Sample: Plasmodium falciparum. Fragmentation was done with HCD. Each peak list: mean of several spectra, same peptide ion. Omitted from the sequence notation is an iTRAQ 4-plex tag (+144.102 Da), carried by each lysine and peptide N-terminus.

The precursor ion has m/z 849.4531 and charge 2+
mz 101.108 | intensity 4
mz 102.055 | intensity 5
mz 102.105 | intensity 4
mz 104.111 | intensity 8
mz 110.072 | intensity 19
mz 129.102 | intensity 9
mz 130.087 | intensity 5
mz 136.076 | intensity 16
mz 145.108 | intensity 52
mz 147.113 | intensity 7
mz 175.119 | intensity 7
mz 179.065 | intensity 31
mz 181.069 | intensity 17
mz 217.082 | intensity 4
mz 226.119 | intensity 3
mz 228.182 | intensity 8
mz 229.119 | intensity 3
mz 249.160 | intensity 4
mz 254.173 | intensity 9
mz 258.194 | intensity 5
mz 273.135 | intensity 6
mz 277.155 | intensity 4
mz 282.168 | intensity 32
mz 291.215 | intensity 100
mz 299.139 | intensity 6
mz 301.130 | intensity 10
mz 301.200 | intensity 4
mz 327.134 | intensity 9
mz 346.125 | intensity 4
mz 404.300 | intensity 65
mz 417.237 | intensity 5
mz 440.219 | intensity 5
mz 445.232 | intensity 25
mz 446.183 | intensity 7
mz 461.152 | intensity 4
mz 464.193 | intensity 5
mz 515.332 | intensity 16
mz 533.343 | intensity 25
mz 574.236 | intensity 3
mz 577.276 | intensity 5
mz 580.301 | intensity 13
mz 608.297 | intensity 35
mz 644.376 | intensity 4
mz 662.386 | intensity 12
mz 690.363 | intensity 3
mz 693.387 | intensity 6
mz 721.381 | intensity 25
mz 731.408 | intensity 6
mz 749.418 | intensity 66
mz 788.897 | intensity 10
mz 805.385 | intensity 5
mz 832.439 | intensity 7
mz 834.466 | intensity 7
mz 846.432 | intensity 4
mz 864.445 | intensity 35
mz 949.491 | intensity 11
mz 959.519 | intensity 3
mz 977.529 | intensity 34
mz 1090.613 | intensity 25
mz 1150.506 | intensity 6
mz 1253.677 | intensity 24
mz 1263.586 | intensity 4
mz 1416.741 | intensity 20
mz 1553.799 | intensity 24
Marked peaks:
E immonium 102.055
H immonium 110.072
Y immonium 136.076
intact tag 145.108
internal-SE 217.082
internal-LD 229.119
internal-YL-CO 249.160
a1 254.173
internal-YL 277.155
b1 282.168
y1 291.215
internal-YY-CO 299.139
internal-YY 327.134
internal-SEE 346.125
y2 404.300
a2 417.237
internal-YYL 440.219
b2 445.232
internal-DSEE 461.152
y3-H2O 515.332
y3 533.343
a3 580.301
b3 608.297
y4-H2O 644.376
y4 662.386
a4 693.387
b4 721.381
y5-H2O 731.408
y5 749.418
b5 834.466
y6-H2O 846.432
y6 864.445
b6 949.491
y7-H2O 959.519
y7 977.529
y8 1090.613
y9 1253.677
y10 1416.741
Sequences that fit:
1. HYYLLDSEELK 0.99
Formula: C73[13C]6H120N16[15N]2O23; Monoisotopic mass: 1696.8916 Da; Intensity explained: 78%; Stretches of unproven order: none